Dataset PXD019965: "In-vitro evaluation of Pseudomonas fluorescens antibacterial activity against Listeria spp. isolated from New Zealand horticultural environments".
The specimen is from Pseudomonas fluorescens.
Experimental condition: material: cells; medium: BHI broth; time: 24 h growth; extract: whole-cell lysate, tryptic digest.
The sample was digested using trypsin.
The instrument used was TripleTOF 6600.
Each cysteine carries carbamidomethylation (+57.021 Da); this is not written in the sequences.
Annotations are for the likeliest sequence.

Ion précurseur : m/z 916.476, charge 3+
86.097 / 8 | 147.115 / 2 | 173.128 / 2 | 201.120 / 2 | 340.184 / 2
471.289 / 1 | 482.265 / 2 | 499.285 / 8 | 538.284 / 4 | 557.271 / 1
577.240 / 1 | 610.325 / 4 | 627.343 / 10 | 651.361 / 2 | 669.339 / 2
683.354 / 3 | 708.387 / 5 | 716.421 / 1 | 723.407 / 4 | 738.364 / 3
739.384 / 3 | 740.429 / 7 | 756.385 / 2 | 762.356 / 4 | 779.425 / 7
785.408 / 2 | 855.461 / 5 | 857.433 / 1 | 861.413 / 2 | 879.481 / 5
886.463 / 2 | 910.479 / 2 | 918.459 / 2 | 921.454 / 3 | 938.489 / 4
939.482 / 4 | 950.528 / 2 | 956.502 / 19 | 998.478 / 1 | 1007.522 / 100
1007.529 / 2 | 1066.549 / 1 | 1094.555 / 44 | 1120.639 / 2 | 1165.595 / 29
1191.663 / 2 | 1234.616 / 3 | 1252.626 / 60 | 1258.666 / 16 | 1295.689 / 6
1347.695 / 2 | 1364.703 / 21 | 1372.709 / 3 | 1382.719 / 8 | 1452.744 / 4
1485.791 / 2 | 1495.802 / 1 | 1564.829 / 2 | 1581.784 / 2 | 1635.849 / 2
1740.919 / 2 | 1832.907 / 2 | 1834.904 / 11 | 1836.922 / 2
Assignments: {"147.115": "y1 +K", "538.284": "y4 +YEV", "651.361": "y5 +L", "708.387": "y6 +G", "779.425": "y7 +A", "910.479": "y8 +M", "1007.522": "y9 +P", "1094.555": "y10 +S", "1165.595": "y11 +A", "1252.626": "y12 +S", "683.354": "y13(2+) +I", "1452.744": "y14 +S", "1581.784": "y15 +E", "201.120": "b2 +SL", "499.285": "b5 +ANL", "627.343": "b6 +Q", "740.429": "b7 +L", "855.461": "b8 +D", "956.502": "b9 +T", "1295.689": "b12 +PIE", "1382.719": "b13 +S", "1495.802": "b14 +I", "1740.919": "b17 +SAS", "1234.616": "y12-18", "1347.695": "y13-18", "482.265": "b5-17", "610.325": "b6-17", "723.407": "b7-17", "938.489": "b9-18", "939.482": "b9-17", "1364.703": "b13-18", "1564.829": "b15-18", "1635.849": "b16-18", "173.128": "a2", "471.289": "a5", "340.184": "internal PIE", "86.097": "L/I immonium"}
What it could be:
1) SLANLQLDTPIESISASPMAGLYEVK: 0.99
Chemical formula: C121H199N29O41S
Monoisotopic mass: 2746.4099 Da
Matched intensity: 83%
Cleavages seen: 19 of 25
Observed mass: 2746.406 Da